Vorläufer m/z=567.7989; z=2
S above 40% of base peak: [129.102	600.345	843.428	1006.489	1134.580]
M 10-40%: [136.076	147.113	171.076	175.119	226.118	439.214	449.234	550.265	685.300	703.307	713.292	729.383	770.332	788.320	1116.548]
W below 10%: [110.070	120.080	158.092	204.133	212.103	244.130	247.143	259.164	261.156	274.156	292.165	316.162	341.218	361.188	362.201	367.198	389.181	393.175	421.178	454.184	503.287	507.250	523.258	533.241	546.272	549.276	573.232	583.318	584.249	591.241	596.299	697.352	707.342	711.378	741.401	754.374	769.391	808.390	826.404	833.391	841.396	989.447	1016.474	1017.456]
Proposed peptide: KYNEPTVQR (prob. 0.99)
Error: +0.3 ppm; Matched intensity: 49%; Bond coverage: 6 of 8; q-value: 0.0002; Source protein: Uncharacterized protein (g.27094, A0A1B6F5Q6)
Fragment annotation: y1+ 175.119, y4+ 503.287, y5+ 600.345, y6+ 729.383, y7+ 843.428, y8+ 1006.489, b2+ 292.165, y1-NH3+ 158.092, y5-NH3+ 583.318, y6-H2O+ 711.378, y7-NH3+ 826.404, b2-H2O+ 274.156, b3-NH3+ 389.181, p+ 1134.580, immonium Y 136.076

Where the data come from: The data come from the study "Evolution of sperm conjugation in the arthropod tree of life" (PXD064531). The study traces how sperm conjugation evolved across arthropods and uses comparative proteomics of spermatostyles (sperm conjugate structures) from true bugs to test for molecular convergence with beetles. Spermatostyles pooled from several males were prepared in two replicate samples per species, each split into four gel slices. Conditions of this sample: organism: Cuerna striata; material: spermatostyles (pooled from several males); extract: SDS-PAGE gel slice, in-gel tryptic digest; fraction: gel slice 3. Digested with trypsin. Note that the instrument was Orbitrap Fusion Lumos.